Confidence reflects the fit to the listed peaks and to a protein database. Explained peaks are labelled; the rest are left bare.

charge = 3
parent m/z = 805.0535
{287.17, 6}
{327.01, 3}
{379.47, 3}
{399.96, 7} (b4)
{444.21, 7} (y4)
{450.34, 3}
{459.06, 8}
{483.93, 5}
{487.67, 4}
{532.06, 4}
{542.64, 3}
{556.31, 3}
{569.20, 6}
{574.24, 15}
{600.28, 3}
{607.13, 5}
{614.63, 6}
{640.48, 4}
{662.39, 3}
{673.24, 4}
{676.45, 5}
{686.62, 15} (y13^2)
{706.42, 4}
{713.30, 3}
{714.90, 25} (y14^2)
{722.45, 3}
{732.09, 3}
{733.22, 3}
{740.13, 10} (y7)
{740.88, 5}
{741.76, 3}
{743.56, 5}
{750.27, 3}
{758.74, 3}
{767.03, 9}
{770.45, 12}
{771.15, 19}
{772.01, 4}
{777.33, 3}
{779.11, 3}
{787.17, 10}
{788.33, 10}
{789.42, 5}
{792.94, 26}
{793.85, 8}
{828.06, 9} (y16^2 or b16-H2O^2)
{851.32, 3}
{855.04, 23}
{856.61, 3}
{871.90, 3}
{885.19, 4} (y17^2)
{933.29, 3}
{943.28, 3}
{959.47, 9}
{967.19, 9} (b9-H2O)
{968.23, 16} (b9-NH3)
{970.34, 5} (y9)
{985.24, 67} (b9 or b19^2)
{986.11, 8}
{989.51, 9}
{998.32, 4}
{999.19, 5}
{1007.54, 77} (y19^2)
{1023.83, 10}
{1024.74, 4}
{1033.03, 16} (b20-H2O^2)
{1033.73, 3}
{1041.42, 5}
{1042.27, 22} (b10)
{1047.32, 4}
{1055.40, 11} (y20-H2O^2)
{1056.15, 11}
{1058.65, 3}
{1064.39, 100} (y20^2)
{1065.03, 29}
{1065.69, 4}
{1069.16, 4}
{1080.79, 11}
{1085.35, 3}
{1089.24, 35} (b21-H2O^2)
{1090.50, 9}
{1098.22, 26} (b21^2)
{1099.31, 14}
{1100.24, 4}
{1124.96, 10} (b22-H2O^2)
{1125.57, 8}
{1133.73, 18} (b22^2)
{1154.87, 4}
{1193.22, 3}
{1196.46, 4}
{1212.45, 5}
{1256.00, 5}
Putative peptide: (ac)-ATANPFDLLGGDDNDDPAQLLAK, 99%
Formula: C104H161N27O39
Mass error: -2.4 ppm
Intensity explained: 52%
Cleavages seen: 10 of 22
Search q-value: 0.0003
Protein match: Hyaluronan/mRNA-binding protein domain-containing protein (OSJNBa0053E05.13, Q6I5H3)
Protein's organism: Oryza sativa
Precursor neutral mass: 2412.139 Da
Stretches of unproven order: A1-A3, P5-F6, D7-L9, G11-N14, P17-Q19

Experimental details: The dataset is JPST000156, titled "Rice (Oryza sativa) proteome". The specimen is from Oryza sativa. Sample conditions: material: undifferentiated cultured cells; extract: tryptic digest; fraction: IEF fraction 1. The sample was digested using trypsin. Data were collected on LTQ Orbitrap. Expect fragment mass errors of up to 0.5 m/z.